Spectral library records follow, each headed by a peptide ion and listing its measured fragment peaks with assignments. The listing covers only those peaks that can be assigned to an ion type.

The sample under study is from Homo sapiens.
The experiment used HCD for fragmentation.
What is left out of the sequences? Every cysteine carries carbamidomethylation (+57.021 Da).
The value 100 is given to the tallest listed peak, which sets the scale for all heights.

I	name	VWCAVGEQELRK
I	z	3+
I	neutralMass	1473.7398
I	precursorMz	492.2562
129.102|22 y_1-H2O
130.086|16 y_1-NH3
133.043|13 imm(C(cam))
143.118|11 int AV-CO
147.113|30 y_1
159.092|40 imm(W)
171.113|5 int AV
187.072|5 int GE
204.080|40 int CA-CO
232.075|48 int CA
258.160|34 a_2
286.156|16 b_2
303.214|6 y_2
328.691|4 y_5-NH3++
331.144|23 int CAV
347.118|8 int WC
416.297|12 y_3
418.154|6 int WCA
430.235|15 y_7++
479.770|17 y_8++
515.288|16 y_9++
545.342|12 y_4
586.299|7 y_10-H2O++
586.791|11 y_10-NH3++
595.303|35 y_10++
673.399|19 y_5
688.345|7 y_11++
802.441|12 y_6
841.452|7 y_7-H2O
842.442|9 y_7-NH3
859.463|100 y_7
958.532|59 y_8
1029.569|27 y_9
1189.599|7 y_10
END
Estimated probability: 99%

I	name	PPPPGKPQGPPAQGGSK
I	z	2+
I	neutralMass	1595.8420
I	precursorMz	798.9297
129.102|6 y_1-H2O
147.112|3 y_1
155.081|2 int PG
167.118|7 a_2
195.113|11 b_2
283.140|3 int PQG
283.177|7 int PGK
291.166|2 y_3
348.188|8 y_4
380.230|13 int PPGK
391.220|5 b_8-H2O++
476.247|3 y_5
477.283|5 int PPPGK
574.336|4 b_6
644.337|2 y_7
653.349|15 y_14++
692.870|6 y_15-H2O++
693.366|7 y_15-NH3++
701.875|100 y_15++
741.392|11 y_8
750.402|64 y_16++
789.922|4 precursor-H2O++
790.422|5 precursor-NH3++
856.467|3 b_9
1023.522|32 y_11
1121.613|3 b_12
1208.639|5 y_13
1249.672|3 b_13
1305.693|16 y_14
1402.746|34 y_15
1499.804|2 y_16
END
Estimated probability: 98%

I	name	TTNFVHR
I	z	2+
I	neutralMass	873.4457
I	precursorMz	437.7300
110.071|12 imm(H)
120.080|16 imm(F)
175.105|26 a_2
175.118|16 y_1
185.091|5 b_2-H2O
203.102|20 b_2
216.098|3 int TN
279.659|4 y_4++
312.177|30 y_2
317.145|4 b_3
336.681|7 y_5++
378.695|5 y_6-NH3++
387.205|14 y_6++
411.245|31 y_3
464.213|3 b_4
558.315|42 y_4
655.327|15 y_5-NH3
672.355|100 y_5
773.401|14 y_6
END
Estimated probability: 99%